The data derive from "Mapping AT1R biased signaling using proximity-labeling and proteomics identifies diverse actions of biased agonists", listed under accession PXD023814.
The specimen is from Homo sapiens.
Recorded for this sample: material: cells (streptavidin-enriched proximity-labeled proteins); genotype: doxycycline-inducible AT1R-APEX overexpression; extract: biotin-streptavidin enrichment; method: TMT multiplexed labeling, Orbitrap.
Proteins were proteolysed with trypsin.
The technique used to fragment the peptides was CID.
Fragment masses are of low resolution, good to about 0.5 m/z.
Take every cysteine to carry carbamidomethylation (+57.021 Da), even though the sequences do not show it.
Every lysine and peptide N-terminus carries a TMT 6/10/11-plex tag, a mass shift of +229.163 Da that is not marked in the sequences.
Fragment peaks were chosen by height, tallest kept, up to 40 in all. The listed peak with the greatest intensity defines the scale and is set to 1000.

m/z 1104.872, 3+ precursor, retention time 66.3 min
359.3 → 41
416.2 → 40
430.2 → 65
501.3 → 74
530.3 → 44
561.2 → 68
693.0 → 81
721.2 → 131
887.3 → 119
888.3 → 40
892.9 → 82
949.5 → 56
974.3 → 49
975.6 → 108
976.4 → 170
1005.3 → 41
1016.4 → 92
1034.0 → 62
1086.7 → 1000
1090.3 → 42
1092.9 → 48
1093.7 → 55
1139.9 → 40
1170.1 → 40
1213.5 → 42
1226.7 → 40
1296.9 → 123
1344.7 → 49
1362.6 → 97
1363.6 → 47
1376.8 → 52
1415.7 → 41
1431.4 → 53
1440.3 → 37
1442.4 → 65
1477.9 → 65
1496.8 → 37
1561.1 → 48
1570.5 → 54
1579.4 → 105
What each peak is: -
Potential peptides: no confident match
Measured neutral mass: 3311.594 Da